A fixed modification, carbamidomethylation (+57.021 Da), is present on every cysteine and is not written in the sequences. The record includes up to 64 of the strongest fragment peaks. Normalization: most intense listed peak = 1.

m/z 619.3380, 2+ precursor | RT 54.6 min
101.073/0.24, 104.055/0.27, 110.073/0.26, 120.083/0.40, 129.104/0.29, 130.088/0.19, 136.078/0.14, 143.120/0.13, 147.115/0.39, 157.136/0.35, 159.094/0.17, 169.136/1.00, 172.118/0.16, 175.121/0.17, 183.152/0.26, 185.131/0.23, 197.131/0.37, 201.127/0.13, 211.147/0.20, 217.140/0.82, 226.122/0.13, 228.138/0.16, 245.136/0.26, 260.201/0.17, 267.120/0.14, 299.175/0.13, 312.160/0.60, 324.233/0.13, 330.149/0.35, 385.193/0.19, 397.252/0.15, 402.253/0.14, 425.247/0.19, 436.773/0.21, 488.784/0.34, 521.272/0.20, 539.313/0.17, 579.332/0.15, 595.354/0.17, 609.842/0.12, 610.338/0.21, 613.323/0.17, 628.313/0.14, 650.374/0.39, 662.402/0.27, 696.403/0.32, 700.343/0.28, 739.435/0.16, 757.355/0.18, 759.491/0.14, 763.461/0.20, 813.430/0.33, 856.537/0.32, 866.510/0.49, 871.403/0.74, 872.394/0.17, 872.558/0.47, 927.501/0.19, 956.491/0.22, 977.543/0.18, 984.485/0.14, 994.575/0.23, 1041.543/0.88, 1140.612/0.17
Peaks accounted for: 104.055 is imm M; 129.104 is y1-H2O; 130.088 is y1-NH3; 136.078 is imm Y; 147.115 is y1; 169.136 is a2; 197.131 is b2; 312.160 is b3; 397.252 is a4; 425.247 is b4; 521.272 is y9^2; 700.343 is y6; 813.430 is y7; 1041.543 is y9; 1140.612 is y10
Top candidate: PVDILSYATMK
Confidence in the match: almost certain, 99%
Molecular formula: C56H92N12O17S; Calculated mass: 1236.6424 Da; Cleavages seen: 6 of 10; Organism: Brochothrix thermosphacta; Neutral mass: 1236.661 Da; Residues the ladder does not order: S6-M10

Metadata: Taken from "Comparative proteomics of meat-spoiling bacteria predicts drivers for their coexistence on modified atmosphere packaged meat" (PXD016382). The protein sample was treated with trypsin for digestion. Mass spectrometer: Q Exactive HF-X. Fragmentation method: HCD.